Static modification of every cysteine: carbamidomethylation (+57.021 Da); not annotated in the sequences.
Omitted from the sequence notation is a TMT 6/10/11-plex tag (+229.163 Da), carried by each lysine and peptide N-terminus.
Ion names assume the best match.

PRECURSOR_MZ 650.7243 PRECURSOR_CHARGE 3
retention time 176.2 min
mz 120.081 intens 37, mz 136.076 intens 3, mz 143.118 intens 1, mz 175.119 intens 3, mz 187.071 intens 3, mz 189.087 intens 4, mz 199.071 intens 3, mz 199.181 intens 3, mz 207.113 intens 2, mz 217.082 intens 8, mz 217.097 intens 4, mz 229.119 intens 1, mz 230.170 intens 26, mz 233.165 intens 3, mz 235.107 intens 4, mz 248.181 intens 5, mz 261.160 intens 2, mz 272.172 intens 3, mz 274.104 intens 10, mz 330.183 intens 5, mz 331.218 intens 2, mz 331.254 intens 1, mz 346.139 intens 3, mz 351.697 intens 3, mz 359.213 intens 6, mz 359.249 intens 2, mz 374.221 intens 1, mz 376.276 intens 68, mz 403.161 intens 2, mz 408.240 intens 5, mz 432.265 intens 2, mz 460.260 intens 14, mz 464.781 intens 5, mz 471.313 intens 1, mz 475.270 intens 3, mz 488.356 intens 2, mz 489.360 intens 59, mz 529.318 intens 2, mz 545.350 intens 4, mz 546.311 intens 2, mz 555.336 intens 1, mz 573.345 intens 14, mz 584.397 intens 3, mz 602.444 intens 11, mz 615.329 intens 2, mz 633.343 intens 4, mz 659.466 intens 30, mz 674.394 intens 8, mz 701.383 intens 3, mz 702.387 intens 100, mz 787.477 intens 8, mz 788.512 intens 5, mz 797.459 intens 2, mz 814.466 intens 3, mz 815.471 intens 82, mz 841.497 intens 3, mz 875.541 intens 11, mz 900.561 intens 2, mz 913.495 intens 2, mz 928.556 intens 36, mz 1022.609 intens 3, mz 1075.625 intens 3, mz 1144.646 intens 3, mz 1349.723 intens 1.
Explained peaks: 376.28: y1; 489.36: y2; 602.44: y3; 659.47: y4; 788.51: y5; 875.54: y6; 1022.61: y7; 359.21: b1; 460.26: b2; 573.35: b3; 702.39: b4; 815.47: b5; 928.56: b6; 1075.63: b7; 359.25: y1-NH3; 787.48: y12-H2O^2; 555.34: b3-H2O; 797.46: b5-H2O; 1144.65: b8-H2O; 331.22: a1; 432.27: a2; 545.35: a3; 674.39: a4; 900.56: a6; 187.07: int. EG; 189.09: int. SE-CO; 199.07: int. SE-H2O; 207.11: int. FS-CO; 217.08: int. SE; 217.10: int. FS-H2O; 233.17: int. LF-CO; 235.11: int. FS; 261.16: int. LF; 274.10: int. SEG; 120.08: imm F; 230.17: cleaved tag
Proposed peptides:
1) ETIEILFSEGLIK (prob. 99%)
Mods: only the fixed ones
Elemental formula: C85[13C]8H154N16[15N]2O26
Monoisotopic mass: 1949.1491 Da
Precursor mass error: +1.0 ppm
Matched intensity: 89%
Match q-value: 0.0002
Protein: Exosome RNA helicase MTR4 (MTREX, P42285)
Position in protein: 465-477
Order not shown by the fragments: none

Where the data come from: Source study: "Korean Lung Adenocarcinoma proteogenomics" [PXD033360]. Sample: Homo sapiens. The sample: material: lung tissue; clinical group: never-smoker lung adenocarcinoma without EGFR or ALK alteration; extract: tryptic peptides, high-pH reversed-phase fraction, global proteome; fraction: 4. Proteolysis: trypsin. Spectra from Q Exactive, fragmentation method HCD.